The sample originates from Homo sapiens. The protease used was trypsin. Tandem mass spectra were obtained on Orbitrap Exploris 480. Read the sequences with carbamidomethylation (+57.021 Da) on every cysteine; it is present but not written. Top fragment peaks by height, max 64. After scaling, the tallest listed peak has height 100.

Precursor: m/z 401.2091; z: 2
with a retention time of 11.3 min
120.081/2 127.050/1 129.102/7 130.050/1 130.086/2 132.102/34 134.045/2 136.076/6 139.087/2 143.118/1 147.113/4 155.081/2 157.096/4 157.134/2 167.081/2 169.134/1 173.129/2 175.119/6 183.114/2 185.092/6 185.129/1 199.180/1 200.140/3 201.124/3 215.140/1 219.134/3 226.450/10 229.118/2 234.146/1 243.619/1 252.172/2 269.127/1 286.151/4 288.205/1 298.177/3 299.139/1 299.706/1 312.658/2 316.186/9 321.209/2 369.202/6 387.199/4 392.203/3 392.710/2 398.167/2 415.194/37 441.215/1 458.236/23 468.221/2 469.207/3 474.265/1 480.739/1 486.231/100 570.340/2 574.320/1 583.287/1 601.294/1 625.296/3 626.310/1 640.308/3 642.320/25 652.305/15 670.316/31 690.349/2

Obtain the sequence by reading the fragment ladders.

With m/z 401.2091 and charge 2+, the precursor has a neutral mass of 800.404 Da.

From a start of water plus a proton (19.018), the y ions read from the C-terminal end:
y1 132.102: +113.084 = L/I
y2 219.134: +87.032 = S
y3 316.186: +97.052 = P
Beyond the last y ion, up to the whole peptide (MH+): 485.22 = an open gap

With a proton (1.007) as the starting point, the b ladder from the N-terminus reads:
b2 286.151: +285.144 = a gap (could be E + R, or V + W, in either order)
b3 415.194: +129.043 = E
b4 486.231: +71.037 = A
b5 583.287: +97.056 = P
b6 670.316: +87.029 = S
From: last b ion; to: whole peptide (MH+ - H2O); difference: 113.08 = L/I

Sequence with mass gaps: [gap 285.144]EAPSL. L = Leu or Ile.

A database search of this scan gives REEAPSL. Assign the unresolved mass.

285.144 Da is RE, whose residues add up to 285.144.
Its calculated mass is 800.403 Da, and the precursor gives 800.404.

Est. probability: 95%
Labelled peaks: 132.102 is y1; 157.096 is internal-PS-28; 167.081 is internal-PS-18; 185.092 is internal-PS; 201.124 is y2-18; 219.134 is y2; 243.619 is b4^2; 269.127 is b2-17; 286.151 is b2; 298.177 is y3-18; 316.186 is y3; 387.199 is a3; 392.203 is prec-18^2; 398.167 is b3-17; 415.194 is b3; 458.236 is a4; 468.221 is b4-18; 469.207 is b4-17; 486.231 is b4; 583.287 is b5; 642.320 is a6; 652.305 is b6-18; 670.316 is b6